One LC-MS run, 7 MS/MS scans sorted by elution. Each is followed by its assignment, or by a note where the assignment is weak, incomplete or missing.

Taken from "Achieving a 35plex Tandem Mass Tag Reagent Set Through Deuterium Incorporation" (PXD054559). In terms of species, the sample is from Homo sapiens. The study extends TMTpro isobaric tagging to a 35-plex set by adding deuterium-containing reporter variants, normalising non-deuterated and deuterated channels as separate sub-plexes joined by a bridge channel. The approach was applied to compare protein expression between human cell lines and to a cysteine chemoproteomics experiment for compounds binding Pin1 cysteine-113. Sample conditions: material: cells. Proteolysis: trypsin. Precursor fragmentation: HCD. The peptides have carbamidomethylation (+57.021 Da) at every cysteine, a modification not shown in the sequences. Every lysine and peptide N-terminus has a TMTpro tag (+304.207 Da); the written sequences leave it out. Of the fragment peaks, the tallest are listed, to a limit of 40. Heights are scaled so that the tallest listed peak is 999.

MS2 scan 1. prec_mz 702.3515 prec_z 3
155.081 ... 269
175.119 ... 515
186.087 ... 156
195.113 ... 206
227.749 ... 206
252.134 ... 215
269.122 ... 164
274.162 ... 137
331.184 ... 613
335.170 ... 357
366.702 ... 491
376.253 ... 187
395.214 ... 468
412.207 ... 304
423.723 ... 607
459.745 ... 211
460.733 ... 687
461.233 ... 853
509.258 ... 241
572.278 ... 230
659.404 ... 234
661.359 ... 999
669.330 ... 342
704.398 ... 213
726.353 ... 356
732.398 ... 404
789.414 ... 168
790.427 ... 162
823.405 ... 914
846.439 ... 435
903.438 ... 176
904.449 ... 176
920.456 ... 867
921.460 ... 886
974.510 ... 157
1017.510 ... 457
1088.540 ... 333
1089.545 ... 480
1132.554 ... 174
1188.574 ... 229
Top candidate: AGGGGGAGGAGGGPPPGPPGAGDR (very strong)
Calculated monoisotopic mass: 2104.0371 Da
Termini: one end was not made by the enzyme
Explained peaks: int(GP) (155.081), y1 (175.119), int(GGA) (186.087), int(PP) (195.113), int(GPP) (252.134), int(GGGP) (269.122), y7²⁺ (335.170), b1 (376.253), y9²⁺ (412.207), y10²⁺ (460.733), y11²⁺ (509.258), y6 (572.278), b6 (661.359), y7 (669.330), a7 (704.398), y8 (726.353), b7 (732.398), b8 (789.414), y9 (823.405), b9 (846.439), y10-NH3 (903.438), y10-NH3 13C (904.449), y10 (920.456), y10 13C (921.460), y11 (1017.510), b13 (1088.540), y14 (1188.574)

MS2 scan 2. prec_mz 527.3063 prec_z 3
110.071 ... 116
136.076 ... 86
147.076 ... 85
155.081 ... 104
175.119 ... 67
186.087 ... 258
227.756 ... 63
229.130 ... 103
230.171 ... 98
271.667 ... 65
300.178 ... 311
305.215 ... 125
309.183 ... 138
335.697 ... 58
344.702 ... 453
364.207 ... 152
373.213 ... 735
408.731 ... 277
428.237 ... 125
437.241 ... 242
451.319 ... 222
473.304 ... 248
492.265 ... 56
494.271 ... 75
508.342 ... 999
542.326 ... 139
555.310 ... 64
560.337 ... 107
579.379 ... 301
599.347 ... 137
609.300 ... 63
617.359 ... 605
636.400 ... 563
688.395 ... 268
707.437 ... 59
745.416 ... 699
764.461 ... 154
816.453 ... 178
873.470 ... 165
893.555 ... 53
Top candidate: PASGAGAGAGAGK (very strong)
Calculated monoisotopic mass: 1578.8975 Da
Explained peaks: int(GAG) (186.087), whole tag (305.215), y1 (451.319), b2 (473.304), y2 (508.342), b3-H2O (542.326), b3 (560.337), y3 (579.379), b4-H2O (599.347), b4 (617.359), y4 (636.400), b5 (688.395), y5 (707.437), b6 (745.416), y6 (764.461), b7 (816.453), b8 (873.470)

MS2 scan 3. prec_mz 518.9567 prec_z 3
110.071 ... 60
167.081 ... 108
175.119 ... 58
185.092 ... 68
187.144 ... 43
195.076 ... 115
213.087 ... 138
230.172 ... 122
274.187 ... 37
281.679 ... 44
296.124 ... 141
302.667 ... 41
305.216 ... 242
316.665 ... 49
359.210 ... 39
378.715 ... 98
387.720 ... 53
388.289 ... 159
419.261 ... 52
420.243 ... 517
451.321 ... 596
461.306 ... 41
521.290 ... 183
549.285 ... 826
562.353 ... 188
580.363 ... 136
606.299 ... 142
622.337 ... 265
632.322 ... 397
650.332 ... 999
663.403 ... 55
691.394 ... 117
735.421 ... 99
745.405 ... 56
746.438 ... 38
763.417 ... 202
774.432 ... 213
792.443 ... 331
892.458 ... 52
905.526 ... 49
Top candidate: DETLET(-18.01)EK (strong)
Calculated monoisotopic mass: 1553.8434 Da
Explained peaks: int(ET(-18.01)-CO) (185.092), int(ET(-18.01)-H2O) (195.076), int(ET(-18.01)) (213.087), y2-H2O²⁺ (281.679), whole tag (305.216), y4-H2O²⁺ (387.720), b1 (420.243), y1 (451.321), a2 (521.290), b2 (549.285), y2-H2O (562.353), y2 (580.363), a3 (622.337), b3-H2O (632.322), b3 (650.332), y3 (663.403), a4 (735.421), b4-H2O (745.405), b4 (763.417), y4-H2O (774.432), y4 (792.443), b5 (892.458), y5 (905.526)

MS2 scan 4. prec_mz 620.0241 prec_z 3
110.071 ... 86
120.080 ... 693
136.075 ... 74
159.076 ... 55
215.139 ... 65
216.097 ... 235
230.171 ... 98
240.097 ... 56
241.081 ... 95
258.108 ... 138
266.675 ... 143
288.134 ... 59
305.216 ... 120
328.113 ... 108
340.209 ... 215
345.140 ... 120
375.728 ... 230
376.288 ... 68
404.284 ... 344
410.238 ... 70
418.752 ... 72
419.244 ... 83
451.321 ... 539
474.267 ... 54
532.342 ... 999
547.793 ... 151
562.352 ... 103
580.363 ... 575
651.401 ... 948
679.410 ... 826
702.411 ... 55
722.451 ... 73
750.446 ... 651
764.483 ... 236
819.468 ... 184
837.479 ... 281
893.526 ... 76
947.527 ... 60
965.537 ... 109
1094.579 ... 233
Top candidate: VQFASQEIAEK (moderate); or VQFASQELAEK (very weak)
Explained peaks (top candidate): immonium F (120.080), int(AS) (159.076), int(SQ) (216.097), int(QE-H2O) (240.097), int(QE) (258.108), whole tag (305.216), int(SQE) (345.140), a1 (376.288), b1 (404.284), y1 (451.321), b2 (532.342), y2-H2O (562.352), y2 (580.363), y3 (651.401), b3 (679.410), a4 (722.451), b4 (750.446), y4 (764.483), b5-H2O (819.468), b5 (837.479), y5 (893.526), b6-H2O (947.527), b6 (965.537), b7 (1094.579)

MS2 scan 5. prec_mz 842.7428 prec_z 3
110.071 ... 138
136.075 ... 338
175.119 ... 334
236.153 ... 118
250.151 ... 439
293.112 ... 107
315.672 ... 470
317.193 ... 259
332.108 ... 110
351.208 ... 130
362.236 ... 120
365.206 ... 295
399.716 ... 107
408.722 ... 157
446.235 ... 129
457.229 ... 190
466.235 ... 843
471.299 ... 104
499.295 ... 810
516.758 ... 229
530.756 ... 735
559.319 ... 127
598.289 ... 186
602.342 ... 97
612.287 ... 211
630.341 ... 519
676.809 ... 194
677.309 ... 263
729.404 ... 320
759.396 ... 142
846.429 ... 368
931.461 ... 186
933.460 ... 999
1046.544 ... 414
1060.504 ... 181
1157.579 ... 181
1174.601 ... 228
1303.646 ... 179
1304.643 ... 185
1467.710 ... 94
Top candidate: GHMVSDEYEQLSSEALEAAR (very strong)
Calculated monoisotopic mass: 2525.2029 Da
Termini: one end was not made by the enzyme
Explained peaks: immonium H (110.071), immonium Y (136.075), y1 (175.119), b2²⁺ (250.151), int(EY) (293.112), b3²⁺ (315.672), y3 (317.193), int(SDE) (332.108), b1 (362.236), b4²⁺ (365.206), b5-H2O²⁺ (399.716), b5²⁺ (408.722), y4 (446.235), b6-H2O²⁺ (457.229), b6²⁺ (466.235), a2 (471.299), b2 (499.295), b7²⁺ (530.756), y5 (559.319), a3 (602.342), b8²⁺ (612.287), b3 (630.341), b9²⁺ (676.809), b9²⁺ 13C (677.309), b4 (729.404), y7 (759.396), y8 (846.429), b6 (931.461), y9 (933.460), y10 (1046.544), b7 (1060.504), y11-NH3 (1157.579), y11 (1174.601), y12 (1303.646), y12 13C (1304.643)

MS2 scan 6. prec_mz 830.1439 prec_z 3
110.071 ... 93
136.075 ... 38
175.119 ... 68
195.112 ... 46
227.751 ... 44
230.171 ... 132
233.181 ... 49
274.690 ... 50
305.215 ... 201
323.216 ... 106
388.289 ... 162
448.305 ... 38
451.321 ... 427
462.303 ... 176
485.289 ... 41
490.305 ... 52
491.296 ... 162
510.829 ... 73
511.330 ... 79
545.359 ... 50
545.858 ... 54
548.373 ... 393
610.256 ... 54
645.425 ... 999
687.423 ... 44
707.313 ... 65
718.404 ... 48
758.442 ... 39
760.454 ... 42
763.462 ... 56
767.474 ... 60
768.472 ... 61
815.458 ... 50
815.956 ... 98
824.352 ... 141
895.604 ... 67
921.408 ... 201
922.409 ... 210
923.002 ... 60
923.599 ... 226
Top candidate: WKPPPWNDVDPPK (very strong)
Calculated monoisotopic mass: 2487.4096 Da
Termini: one end was not made by the enzyme
Explained peaks: int(PP) (195.112), y2²⁺ (274.690), whole tag (305.215), y3²⁺ (323.216), y1 (451.321), b2²⁺ (462.303), b1 (491.296), b3²⁺ (510.829), b3²⁺ 13C (511.330), y2 (548.373), y3 (645.425), int(PPPWND) (707.313), y4 (760.454), b8²⁺ (815.458), b8²⁺ 13C (815.956), a2 (895.604), b2 (923.599)

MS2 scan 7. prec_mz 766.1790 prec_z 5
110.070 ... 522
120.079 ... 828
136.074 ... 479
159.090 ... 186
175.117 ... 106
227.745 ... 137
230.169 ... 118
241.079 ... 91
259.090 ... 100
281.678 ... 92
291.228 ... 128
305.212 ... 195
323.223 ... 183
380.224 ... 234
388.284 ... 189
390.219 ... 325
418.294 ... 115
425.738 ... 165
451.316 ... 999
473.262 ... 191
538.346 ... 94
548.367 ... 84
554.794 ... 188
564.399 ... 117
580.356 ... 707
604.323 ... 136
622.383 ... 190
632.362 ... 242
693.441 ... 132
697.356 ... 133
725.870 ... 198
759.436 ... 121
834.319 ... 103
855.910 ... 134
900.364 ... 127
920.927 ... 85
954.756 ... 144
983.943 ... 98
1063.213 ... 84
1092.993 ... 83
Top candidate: AFVHWYVGEGMEEGEFSEAREDMAALEK as its M+1 isotope (moderate); or AFVHWYVGEGM(+15.99)EEGEFSEAREDLAALEK as its M+3 isotope (very weak)
Explained peaks (top candidate): immonium H (110.070), immonium F (120.079), immonium Y (136.074), immonium W (159.090), int(EE-H2O) (241.079), int(EE) (259.090), y2-H2O²⁺ (281.678), whole tag (305.212), b4²⁺ (380.224), y1 (451.316), b5²⁺ (473.262), b6²⁺ (554.794), y2 (580.356), b7²⁺ (604.323), b3 (622.383), y3 (693.441), b9²⁺ (697.356), b10²⁺ (725.870), b4 (759.436), b12²⁺ (855.910)